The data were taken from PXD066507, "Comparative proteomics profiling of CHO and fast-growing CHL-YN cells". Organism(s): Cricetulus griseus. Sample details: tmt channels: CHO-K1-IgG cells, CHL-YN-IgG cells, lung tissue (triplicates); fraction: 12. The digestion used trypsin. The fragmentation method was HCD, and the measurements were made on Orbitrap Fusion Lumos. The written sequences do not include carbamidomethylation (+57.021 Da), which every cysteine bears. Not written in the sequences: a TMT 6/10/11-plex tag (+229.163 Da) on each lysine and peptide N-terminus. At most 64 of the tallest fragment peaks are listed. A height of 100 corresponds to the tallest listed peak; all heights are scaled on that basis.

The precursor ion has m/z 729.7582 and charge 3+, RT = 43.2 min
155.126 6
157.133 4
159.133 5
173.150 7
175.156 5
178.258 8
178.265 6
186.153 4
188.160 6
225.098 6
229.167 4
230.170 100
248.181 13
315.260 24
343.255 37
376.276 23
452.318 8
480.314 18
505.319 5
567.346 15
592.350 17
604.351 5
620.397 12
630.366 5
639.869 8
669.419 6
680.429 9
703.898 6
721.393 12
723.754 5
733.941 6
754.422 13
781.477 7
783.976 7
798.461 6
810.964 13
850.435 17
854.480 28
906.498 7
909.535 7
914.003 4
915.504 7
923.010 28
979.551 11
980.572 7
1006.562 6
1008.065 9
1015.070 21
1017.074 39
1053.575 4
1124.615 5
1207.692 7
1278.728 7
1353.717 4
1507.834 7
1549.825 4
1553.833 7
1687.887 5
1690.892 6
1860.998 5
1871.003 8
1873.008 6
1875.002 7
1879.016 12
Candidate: LHSLTQAKEESEK
Certainty: near certain
Modified residues: only the fixed ones
Formula: C87[13C]12H166N21[15N]3O30
Precursor mass error: +0.6 ppm
Intensity explained: 65%
Observed mass: 2186.253 Da
Stretches of unproven order: none
Assigned peaks: 225.098: int HS; 230.170: tag ion; 315.260: a1; 343.255: b1; 376.276: y1; 452.318: a2; 480.314: b2; 505.319: y2; 567.346: b3; 592.350: y3; 604.351: y6(2+); 639.869: y7(2+); 669.419: b8(2+); 680.429: b4; 703.898: y8(2+); 721.393: y4; 723.754: precursor-H2O(3+); 733.941: b9(2+); 754.422: y9(2+); 781.477: b5; 798.461: b10(2+); 810.964: y10(2+); 850.435: y5; 854.480: y11(2+); 906.498: b12(2+); 909.535: b6; 914.003: y12-H2O(2+); 923.010: y12(2+); 980.572: b7; 1207.692: y6; 1278.728: y7; 1507.834: y9